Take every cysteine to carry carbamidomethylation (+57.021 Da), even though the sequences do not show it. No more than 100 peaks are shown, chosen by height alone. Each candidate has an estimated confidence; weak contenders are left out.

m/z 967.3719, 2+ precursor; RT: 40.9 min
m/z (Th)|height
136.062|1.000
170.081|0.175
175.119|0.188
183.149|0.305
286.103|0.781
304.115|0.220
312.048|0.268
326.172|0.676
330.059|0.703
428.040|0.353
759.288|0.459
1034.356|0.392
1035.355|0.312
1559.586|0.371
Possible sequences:
#1 SDTAPLDAECDCYTCR [0.90]
Error: +0.2 ppm; Matched intensity: 55%; Backbone bonds with an ion: 5 of 15; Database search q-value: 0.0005; Taxon: Klebsiella pneumoniae
Peak annotations:
* 175.12 = y1
* 286.10 = b3-H2O
* 304.12 = b3
* 326.17 = internal PLD
* 759.29 = y5
* 1034.36 = y7
* 1035.36 = y7 13C
* 1559.59 = y12

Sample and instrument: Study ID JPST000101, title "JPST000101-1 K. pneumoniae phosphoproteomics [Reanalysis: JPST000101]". Organism of origin: Klebsiella pneumoniae. Sample details: extract: phosphopeptide enrichment. The sample was digested using trypsin. MS/MS acquired on TripleTOF 5600.